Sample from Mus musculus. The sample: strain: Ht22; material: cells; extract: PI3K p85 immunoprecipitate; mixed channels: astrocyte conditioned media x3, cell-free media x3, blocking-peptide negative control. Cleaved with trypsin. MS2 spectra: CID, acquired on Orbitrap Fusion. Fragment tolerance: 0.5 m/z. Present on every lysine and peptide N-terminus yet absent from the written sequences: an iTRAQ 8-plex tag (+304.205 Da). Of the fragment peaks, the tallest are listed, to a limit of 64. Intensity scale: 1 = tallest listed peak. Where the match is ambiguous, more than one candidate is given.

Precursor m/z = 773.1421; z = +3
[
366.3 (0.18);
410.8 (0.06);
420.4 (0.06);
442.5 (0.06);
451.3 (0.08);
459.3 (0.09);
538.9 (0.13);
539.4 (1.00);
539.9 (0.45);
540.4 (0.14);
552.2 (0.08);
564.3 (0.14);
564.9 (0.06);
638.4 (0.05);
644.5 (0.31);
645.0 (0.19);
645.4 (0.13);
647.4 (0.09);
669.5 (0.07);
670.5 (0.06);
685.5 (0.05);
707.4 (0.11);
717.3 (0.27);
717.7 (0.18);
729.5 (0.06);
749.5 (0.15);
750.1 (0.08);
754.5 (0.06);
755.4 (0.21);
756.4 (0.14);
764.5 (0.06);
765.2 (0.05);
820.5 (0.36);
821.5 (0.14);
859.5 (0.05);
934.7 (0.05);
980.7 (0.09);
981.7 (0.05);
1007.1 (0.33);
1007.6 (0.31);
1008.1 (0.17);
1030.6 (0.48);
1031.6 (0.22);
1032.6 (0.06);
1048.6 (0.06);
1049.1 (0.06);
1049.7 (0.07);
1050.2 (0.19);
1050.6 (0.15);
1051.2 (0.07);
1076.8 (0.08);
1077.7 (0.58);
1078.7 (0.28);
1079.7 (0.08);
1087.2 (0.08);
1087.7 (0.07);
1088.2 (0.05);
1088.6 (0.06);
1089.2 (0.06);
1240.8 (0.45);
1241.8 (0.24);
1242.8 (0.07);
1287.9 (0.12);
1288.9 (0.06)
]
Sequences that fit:
* NSSNLPLPLPPKK - confident
Calculated mass: 2316.4297 Da; Precursor error: -10.9 ppm; Intensity explained: 52%; Bond coverage: 9 of 12; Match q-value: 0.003; Protein: Phosphatidylinositol 4,5-bisphosphate 3-kinase catalytic subunit beta isoform (Pik3cb, Q8BTI9); Protein positions: 301-313; Taxon: Mus musculus; Observed mass: 2316.404 Da; Residues the ladder does not order: N1-N4
Identified fragments:
451.3,y1
442.5,y2^2
980.7,y3
1077.7,y4
539.4,y4^2
1287.9,y6
644.5,y6^2
749.5,y8^2
707.4,b4
820.5,b5
459.3,b6^2
1030.6,b7
564.3,b8^2
1240.8,b9
669.5,b10^2
717.7,b11^2
821.5,b5 isotope
981.7,y3 isotope
1031.6,b7 isotope
1078.7,y4 isotope
1241.8,b9 isotope
1288.9,y6 isotope